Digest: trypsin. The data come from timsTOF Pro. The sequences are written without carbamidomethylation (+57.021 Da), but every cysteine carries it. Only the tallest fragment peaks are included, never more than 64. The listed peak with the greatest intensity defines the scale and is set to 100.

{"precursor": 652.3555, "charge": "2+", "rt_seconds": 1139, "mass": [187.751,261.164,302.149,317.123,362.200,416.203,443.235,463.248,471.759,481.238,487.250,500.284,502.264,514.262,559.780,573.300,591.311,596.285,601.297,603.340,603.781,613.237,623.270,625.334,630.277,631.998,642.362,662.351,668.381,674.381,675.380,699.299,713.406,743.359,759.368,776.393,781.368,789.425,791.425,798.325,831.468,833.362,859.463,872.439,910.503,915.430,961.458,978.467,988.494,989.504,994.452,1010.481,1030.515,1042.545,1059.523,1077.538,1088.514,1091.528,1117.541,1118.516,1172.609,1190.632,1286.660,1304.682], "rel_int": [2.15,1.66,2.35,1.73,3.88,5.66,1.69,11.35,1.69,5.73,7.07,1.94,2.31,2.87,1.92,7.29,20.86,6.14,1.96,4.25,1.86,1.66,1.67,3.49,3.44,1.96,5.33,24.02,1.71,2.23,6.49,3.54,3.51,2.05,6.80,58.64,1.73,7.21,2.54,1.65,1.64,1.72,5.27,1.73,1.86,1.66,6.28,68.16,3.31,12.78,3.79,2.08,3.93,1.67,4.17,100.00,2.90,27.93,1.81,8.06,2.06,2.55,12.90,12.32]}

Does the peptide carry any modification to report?
Yes, modified as follows: oxidation on W4.

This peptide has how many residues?
11 residues long.

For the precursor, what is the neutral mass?
1302.696 Da, which is the difference m/z − 1.00728 multiplied by 2.

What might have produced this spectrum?
LIVW[Oxidation]NAQTTNK, probability 90%

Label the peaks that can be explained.
y3 = 362.200, y4 = 463.248, y5 = 591.311, y6 = 662.351, y7 = 776.393, y8 = 978.467, y9 = 1077.538, y10 = 1190.632, b5 = 642.362, b6 = 713.406, y5-H2O = 573.300, y7-NH3 = 759.368, y9-H2O = 1059.523, y10-H2O = 1172.609, b5-NH3 = 625.334, internal VW[Oxidation] = 302.149, internal W[Oxidation]N = 317.123